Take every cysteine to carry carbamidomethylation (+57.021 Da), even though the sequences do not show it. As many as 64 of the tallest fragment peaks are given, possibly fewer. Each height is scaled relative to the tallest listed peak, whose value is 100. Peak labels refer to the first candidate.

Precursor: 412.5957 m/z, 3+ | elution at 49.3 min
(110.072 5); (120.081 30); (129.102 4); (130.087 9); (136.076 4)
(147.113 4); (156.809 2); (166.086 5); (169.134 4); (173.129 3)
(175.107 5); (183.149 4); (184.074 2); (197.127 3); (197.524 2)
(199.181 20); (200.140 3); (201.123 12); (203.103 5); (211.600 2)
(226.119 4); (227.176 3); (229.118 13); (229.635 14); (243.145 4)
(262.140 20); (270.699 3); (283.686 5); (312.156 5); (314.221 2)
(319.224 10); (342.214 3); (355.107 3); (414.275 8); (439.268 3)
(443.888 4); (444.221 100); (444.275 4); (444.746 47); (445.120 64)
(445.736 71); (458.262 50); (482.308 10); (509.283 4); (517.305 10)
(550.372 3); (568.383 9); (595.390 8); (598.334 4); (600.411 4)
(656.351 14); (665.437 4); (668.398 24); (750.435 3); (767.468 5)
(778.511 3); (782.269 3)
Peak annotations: y1-H2O 129.10, y1-NH3 130.09, y1 147.11, a2 199.18, b2 227.18, y4(2+) 229.64, y2 262.14, PVD internal 312.16, NKV internal 342.21, NKVP internal 439.27, y4 458.26, b5-H2O 550.37, b5 568.38, b6 665.44, y6 668.40, y7-NH3 750.44, y7 767.47
Possible identities:
  LINKVPLPVDK | 0.99
Modifications: none; Formula: C58H102N14O15; Calculated mass: 1234.7649 Da; Mass error: +0.3 ppm; Bond coverage: 7 of 10; Protein: Secretoglobin family 3A member 2 (SCGB3A2, Q96PL1); Taxon: Homo sapiens; Observed mass: 1234.765 Da

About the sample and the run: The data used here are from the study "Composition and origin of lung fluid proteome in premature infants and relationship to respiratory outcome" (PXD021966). Species of origin: Homo sapiens. Tracheal aspirate supernatants and plasma reduced with DTT, alkylated with iodoacetamide, trypsin digested; label-free nanoUPLC (NanoAcquity) MS/MS on Q Exactive Plus; Protein Prospector quantitation. Sample conditions: material: tracheal aspirate; clinical group: intubated premature infant with lung injury. The sample was digested using trypsin. Fragmentation technique: HCD.